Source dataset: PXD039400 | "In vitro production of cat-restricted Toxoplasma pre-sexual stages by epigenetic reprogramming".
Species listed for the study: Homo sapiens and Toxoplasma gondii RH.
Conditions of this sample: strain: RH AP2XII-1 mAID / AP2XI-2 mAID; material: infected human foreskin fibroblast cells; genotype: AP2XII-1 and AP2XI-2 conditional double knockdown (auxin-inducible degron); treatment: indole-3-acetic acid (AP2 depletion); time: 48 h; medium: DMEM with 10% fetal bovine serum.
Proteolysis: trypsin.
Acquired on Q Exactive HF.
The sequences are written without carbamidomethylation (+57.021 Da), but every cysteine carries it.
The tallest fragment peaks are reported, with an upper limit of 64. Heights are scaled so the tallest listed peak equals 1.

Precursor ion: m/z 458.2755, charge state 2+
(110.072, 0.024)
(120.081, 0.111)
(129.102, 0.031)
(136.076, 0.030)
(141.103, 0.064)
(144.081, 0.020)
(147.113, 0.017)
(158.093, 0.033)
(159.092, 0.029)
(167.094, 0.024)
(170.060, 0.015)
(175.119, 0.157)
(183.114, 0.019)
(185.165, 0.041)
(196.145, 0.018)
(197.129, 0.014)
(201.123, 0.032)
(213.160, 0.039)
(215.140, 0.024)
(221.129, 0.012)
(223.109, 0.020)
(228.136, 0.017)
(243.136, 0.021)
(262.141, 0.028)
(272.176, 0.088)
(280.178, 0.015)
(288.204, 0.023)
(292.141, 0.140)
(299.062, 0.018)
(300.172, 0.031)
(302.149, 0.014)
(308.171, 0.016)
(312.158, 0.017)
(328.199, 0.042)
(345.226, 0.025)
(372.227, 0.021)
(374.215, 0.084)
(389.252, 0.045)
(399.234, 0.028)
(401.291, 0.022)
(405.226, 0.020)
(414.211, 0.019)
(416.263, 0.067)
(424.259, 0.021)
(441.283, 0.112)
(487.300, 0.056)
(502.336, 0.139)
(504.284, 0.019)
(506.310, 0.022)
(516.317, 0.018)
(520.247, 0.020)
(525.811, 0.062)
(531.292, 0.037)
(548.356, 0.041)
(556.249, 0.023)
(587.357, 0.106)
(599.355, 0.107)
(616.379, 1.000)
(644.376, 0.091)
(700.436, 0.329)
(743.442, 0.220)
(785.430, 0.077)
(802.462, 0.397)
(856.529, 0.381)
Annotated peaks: y1 175.119; y2 288.204; y3 389.252; y4 502.336; y5 616.379; y6 802.462; b2 300.172; b3 414.211; y1-NH3 158.093; y3-NH3 372.227; y5-NH3 599.355; y6-NH3 785.430; a2 272.176; int(LT-H2O) 197.129; int(LT) 215.140; int(NL) 228.136; immonium W 159.092
Suggested sequence: LWNLTLR
Confidence: 99%
Modified residues: none; Chemical formula: C43H70N12O10; Monoisotopic mass: 914.5338 Da; Precursor error: +2.9 ppm; Matched intensity: 46%; Cleavages seen: 6 of 6; Protein's organism: Toxoplasma gondii; Order taken from the database: none